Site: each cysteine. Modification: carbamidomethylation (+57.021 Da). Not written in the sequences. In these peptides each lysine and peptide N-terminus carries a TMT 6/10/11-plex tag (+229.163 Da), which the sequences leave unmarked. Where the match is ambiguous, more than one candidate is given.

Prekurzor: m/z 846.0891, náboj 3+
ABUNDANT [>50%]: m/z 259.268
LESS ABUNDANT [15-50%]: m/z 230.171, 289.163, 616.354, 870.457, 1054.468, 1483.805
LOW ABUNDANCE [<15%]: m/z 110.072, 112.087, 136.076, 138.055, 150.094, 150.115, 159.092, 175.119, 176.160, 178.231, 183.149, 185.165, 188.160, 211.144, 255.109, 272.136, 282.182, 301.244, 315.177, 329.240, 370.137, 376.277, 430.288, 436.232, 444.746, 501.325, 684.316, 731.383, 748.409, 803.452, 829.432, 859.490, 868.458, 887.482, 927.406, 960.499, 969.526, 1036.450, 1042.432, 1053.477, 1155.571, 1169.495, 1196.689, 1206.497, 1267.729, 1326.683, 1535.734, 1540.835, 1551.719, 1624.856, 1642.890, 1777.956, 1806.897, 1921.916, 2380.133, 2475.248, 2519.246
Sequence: VTADDRVPLATDGTYNNTNNR 0.99
PTMs: only the fixed ones; Theoretical neutral mass: 2535.2516 Da; Precursor mass error: -2.4 ppm; Residues whose order the peaks leave open: V7-L9, T11-D12, T14-N19
Matched peaks:
175.119,y1
289.163,y2
1053.477,y9
329.240,b1
430.288,b2
501.325,b3
616.354,b4
731.383,b5
887.482,b6
1196.689,b9
1267.729,b10
1483.805,b12
1540.835,b13
272.136,y2-17
1036.450,y9-17
870.457,b6-17
969.526,b7-17
1624.856,b14-17
301.244,a1
859.490,a6
282.182,int PLA
112.087,immonium R-17
136.076,immonium Y
230.171,intact tag

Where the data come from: Sample species: Bacillus subtilis PY79. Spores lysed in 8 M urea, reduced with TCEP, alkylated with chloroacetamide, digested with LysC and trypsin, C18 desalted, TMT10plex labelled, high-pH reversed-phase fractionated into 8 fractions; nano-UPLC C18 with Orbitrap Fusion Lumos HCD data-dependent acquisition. Experimental condition: strain: PY79; material: mature spores; extract: high pH reversed-phase peptide fraction; fraction: 2. Proteolysis: trypsin.